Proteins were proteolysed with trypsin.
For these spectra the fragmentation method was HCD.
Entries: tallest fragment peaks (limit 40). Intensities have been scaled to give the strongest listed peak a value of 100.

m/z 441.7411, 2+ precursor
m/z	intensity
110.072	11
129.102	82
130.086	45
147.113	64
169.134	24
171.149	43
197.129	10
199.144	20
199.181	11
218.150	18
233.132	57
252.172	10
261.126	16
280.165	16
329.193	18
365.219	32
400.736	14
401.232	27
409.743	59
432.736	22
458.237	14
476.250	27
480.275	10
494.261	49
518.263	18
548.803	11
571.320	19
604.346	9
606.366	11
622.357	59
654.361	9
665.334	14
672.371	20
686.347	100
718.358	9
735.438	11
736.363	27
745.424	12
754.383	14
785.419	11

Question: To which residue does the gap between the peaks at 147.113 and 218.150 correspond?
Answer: A difference of 71.037 is observed; it matches alanine (A), residue mass 71.037.

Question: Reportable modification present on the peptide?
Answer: Yes, modified as follows: oxidation on M1.

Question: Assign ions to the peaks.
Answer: 147.113 = y1+ | 218.150 = y2+ | 365.219 = y3+ | 494.261 = y4+ | 622.357 = y5+ | 735.438 = y6+ | 261.126 = b2+ | 518.263 = b4+ | 665.334 = b5+ | 736.363 = b6+ | 129.102 = y1-H2O+ | 130.086 = y1-NH3+ | 476.250 = y4-H2O+ | 604.346 = y5-H2O+ | 197.129 = b2-CH4SO+ | 672.371 = b6-CH4SO+ | 718.358 = b6-H2O+ | 233.132 = a2+ | 409.743 = prec-CH4SO++ | 432.736 = prec-H2O++

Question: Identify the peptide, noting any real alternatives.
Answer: {"M(+15.99)LKEFAK": 0.99}

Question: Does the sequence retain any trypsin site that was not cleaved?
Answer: Yes: after K3 (1 in all).

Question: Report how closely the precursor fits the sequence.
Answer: The calculated m/z is 441.7413, so the error is -0.5 ppm.

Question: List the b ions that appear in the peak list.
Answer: b2, b4, b5 and b6.

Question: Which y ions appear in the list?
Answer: y1, y2, y3, y4, y5 and y6.